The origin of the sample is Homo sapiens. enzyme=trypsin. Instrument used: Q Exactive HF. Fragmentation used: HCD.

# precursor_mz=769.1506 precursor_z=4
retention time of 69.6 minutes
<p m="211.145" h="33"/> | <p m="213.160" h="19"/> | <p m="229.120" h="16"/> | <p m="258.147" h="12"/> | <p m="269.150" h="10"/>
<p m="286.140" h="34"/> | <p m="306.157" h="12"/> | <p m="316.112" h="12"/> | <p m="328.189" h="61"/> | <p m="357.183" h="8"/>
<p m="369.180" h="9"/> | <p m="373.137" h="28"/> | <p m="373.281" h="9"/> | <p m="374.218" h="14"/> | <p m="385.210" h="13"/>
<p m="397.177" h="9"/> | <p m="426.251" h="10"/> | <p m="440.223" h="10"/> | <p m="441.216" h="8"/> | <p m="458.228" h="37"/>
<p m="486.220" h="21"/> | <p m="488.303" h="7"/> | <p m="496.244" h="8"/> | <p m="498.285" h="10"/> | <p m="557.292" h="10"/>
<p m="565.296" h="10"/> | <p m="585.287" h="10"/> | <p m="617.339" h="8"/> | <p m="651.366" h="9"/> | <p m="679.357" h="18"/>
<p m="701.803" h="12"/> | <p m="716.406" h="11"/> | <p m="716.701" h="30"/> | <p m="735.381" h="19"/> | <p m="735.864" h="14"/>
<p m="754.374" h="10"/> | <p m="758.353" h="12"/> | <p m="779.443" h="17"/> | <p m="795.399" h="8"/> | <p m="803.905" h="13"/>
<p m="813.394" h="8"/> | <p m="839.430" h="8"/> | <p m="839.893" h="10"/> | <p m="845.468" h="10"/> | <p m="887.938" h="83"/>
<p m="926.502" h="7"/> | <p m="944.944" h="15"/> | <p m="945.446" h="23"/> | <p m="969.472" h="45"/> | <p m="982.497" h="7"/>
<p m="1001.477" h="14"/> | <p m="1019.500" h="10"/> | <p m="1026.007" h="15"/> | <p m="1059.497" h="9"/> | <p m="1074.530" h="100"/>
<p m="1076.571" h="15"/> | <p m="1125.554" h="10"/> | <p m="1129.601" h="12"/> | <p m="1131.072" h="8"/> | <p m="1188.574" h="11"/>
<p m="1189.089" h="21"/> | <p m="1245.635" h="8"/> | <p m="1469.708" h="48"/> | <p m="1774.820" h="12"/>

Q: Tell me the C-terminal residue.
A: Lysine, i.e. K.

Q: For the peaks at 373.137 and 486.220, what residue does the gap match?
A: Between the peaks lies a gap of 113.083, matching leucine or isoleucine (L/I), for which the residue mass is 113.084.

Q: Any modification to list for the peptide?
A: Nope.

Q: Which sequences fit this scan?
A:
- AEDGIVLDLPLYPAHPQDFHEVEDLIK, confident, 99%

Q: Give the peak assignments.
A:
373.281 y3
488.303 y4
617.339 y5
716.406 y6
845.468 y7
1129.601 y9
565.296 y9^2
458.228 y11^3
1469.708 y12
735.381 y12^2
803.905 y13^2
839.430 y14^2
887.938 y15^2
969.472 y16^2
1026.007 y17^2
1074.530 y18^2
716.701 y18^3
1131.072 y19^2
1188.574 y20^2
316.112 b3
373.137 b4
486.220 b5
585.287 b6
813.394 b8
795.399 b8-H2O
557.292 a6
211.145 internal LP
213.160 internal IV
286.140 internal DGI
306.157 internal PAH
385.210 internal DGIV
679.357 internal PLYPAH

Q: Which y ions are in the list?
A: y3, y4, y5, y6, y7, y9, y11, y12, y13, y14, y15, y16, y17, y18, y19 and y20.

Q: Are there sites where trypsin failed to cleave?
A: Count: 0.